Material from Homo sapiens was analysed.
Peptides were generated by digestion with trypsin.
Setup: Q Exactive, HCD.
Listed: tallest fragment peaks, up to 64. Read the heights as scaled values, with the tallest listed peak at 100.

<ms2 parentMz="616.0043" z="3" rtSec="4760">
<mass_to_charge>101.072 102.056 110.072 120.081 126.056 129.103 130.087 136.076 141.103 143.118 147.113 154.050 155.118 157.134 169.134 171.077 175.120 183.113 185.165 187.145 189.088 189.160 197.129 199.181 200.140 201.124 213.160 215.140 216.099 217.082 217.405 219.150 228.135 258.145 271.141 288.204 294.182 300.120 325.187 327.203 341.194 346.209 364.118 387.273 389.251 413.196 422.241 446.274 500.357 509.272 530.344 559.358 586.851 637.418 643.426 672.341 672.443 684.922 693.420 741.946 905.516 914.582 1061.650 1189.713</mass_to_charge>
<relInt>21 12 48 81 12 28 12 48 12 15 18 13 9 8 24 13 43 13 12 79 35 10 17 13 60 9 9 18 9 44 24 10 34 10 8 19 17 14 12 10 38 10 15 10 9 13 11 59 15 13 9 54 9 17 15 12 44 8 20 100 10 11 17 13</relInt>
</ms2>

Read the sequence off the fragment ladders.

The precursor is at m/z 616.0043, its charge is 3+, and its neutral mass is 1844.991 Da.

y ladder (C-terminus first), start = water + proton (19.018):
y1 175.120: +156.102 = R
y2 288.204: +113.084 = L/I
y3 389.251: +101.047 = T
y4 446.274: +57.023 = G
y5 559.358: +113.084 = L/I
y6 672.443: +113.085 = L/I
y(n) 914.582: +242.139 = maybe E + L/I, or K + N; order not shown
y(n) 1061.650: +147.068 = F
y(n) 1189.713: +128.063 = Q
Step from the last y ion to MH+: 656.29 = an unread stretch

b ions: N-terminus first, starting mass one proton (1.007):
b2 217.082: +216.075 = maybe D + T, or E + S; order not shown
b3 364.118: +147.036 = M(+15.99)

Across the two ladders, b 364.118 to the complement of y 1189.713: 293.17 = maybe H + R; order not shown

Putting the steps together: [gap 216.075]M(ox)[gap 293.17]QF[gap 242.139]LLGTLR. This is not a full sequence. Each L may be isoleucine.

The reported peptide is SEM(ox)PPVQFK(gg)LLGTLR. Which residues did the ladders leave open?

- SE: calculated 216.075, observed 216.075
- PPV: calculated 293.174, observed 293.17
- K(gg): calculated 242.138, observed 242.139
The peptide's calculated mass is 1844.982 Da.

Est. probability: 99%
Assigned peaks:
m/z 101.07: immonium Q
m/z 102.06: immonium E
m/z 120.08: immonium F
m/z 175.12: y1
m/z 189.09: a2
m/z 217.08: b2
m/z 288.20: y2
m/z 294.18: internal PPV
m/z 300.12: b3-CH4SO
m/z 325.19: internal PVQ
m/z 364.12: b3
m/z 389.25: y3
m/z 422.24: internal PPVQ
m/z 446.27: y4
m/z 559.36: y5
m/z 586.85: y9-NH3++
m/z 672.44: y6
m/z 693.42: y11++
m/z 741.95: y12++
m/z 914.58: y7
m/z 1061.65: y8
m/z 1189.71: y9